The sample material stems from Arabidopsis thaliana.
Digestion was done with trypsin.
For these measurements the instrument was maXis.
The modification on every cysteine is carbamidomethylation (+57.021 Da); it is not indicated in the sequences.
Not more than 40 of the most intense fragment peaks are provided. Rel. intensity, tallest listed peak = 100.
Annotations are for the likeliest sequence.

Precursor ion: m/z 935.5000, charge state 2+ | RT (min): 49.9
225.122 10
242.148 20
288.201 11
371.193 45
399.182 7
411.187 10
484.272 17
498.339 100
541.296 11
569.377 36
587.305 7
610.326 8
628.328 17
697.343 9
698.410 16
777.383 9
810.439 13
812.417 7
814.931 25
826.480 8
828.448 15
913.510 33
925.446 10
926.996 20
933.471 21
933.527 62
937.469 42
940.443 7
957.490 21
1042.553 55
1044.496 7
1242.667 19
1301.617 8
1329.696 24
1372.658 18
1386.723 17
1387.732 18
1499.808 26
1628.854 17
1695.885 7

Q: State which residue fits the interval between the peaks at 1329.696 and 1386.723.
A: The interval measures 57.027 and matches glycine (G), residue mass 57.021.

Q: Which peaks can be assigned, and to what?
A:
* 498.34 = y4
* 1042.55 = y9
* 371.19 = b3
* 569.38 = y5
* 913.51 = y8
* 1499.81 = y14
* 814.93 = y15++
* 1329.70 = y12
* 957.49 = b9
* 242.15 = b2
* 927.00 = precursor-NH3++
* 1242.67 = y11
* 1387.73 = y13 isotope
* 1372.66 = b13
* 628.33 = b6
* 1386.72 = y13
* 484.27 = b4
* 1628.85 = y15
* 698.41 = y6
* 828.45 = b8
* 810.44 = b8-H2O
* 541.30 = b5
* 288.20 = y2
* 225.12 = b2-NH3
* 697.34 = b7-H2O
* 826.48 = y7
* 610.33 = b6-H2O
* 1301.62 = b12
* 1695.89 = b16

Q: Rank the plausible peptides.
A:
- LQELGSSLESQEAPLLR | very strong

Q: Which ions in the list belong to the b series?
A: b2, b3, b4, b5, b6, b8, b9, b12, b13 and b16.

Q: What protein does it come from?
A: Brefeldin A-inhibited guanine nucleotide-exchange protein 3 (BIG3, Q9LPC5), residues 1598 to 1614.

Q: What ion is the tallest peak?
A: m/z 498.339 is identified as y4, representing the last 4 residues (PLLR), charge 1+.

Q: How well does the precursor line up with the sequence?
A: Computed m/z 935.4995, giving +0.6 ppm error.